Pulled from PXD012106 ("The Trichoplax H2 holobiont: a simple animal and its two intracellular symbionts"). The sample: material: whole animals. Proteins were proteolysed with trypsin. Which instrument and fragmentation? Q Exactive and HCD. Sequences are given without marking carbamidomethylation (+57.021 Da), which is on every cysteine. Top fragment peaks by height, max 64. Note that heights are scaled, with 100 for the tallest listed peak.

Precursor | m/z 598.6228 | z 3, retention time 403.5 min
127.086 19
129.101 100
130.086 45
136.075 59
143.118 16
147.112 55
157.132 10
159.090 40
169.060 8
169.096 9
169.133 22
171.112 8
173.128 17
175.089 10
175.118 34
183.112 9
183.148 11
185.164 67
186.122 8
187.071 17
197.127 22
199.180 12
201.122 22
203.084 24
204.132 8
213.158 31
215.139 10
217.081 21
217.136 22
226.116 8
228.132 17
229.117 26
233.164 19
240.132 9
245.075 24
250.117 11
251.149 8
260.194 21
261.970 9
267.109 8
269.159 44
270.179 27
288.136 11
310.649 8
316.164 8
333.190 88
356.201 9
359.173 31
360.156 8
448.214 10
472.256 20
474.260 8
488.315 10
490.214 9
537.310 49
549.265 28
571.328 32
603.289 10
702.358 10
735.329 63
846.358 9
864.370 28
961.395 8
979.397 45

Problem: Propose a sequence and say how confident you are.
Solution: VLGVMAMIDEGETDWK - 99%

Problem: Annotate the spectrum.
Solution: y1-H2O+ at 129.10, y1-NH3+ at 130.09, int. LG-CO at 143.12, y1+ at 147.11, W immonium at 159.09, int. EG-H2O at 169.06, int. LG at 171.11, int. MA-CO at 175.09, a2+ at 185.16, int. EG at 187.07, int. ID-CO at 201.12, int. MA at 203.08, b2+ at 213.16, int. TD at 217.08, int. ID at 229.12, int. DE at 245.08, b3+ at 270.18, int. GVM at 288.14, y2-NH3+ at 316.16, y2+ at 333.19, int. GVMA at 359.17, int. MID at 360.16, y3+ at 448.21, y4+ at 549.27, b6+ at 571.33, b7+ at 702.36, y6+ at 735.33, y7-H2O+ at 846.36, y7+ at 864.37, y8-H2O+ at 961.40, y8+ at 979.40